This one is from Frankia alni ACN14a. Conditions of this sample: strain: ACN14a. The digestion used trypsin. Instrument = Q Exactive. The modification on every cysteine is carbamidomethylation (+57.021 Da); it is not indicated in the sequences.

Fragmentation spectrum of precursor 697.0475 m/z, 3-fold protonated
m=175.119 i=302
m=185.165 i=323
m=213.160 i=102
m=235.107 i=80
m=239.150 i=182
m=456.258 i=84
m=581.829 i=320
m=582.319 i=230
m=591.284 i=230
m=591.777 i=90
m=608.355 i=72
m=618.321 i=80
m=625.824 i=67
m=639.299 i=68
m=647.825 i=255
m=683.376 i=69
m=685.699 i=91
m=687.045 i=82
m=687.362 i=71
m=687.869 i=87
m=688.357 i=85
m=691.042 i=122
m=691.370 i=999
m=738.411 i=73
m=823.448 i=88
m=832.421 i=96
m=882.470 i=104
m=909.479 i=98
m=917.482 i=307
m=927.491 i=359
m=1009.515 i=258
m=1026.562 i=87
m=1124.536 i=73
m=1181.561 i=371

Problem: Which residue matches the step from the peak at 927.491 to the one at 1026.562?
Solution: The spacing of 99.071 matches valine (V), whose residue mass is 99.068.

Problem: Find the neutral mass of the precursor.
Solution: The expression (m/z − 1.00728) × 3 evaluates to 2088.121 Da.

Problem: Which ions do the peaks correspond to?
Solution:
| m/z | ion |
|---|---|
| 175.119 | y_1 +R |
| 456.258 | y_4 +PSP |
| 581.829 | y_10^2 |
| 738.411 | y_13^2 +LAE |
| 917.482 | y_17^2 |
| 927.491 | b_9 |
| 1026.562 | b_10 +V |
| 582.319 | b_11^2 +H |
| 625.824 | b_12^2 +S |
| 909.479 | b_17^2 |
| 239.150 | b_2-NH3 |
| 691.042 | precursor-H2O^3 |
| 691.370 | precursor-NH3^3 |

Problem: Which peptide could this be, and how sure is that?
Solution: VRASAELAEVHSVRQPSPR (firm)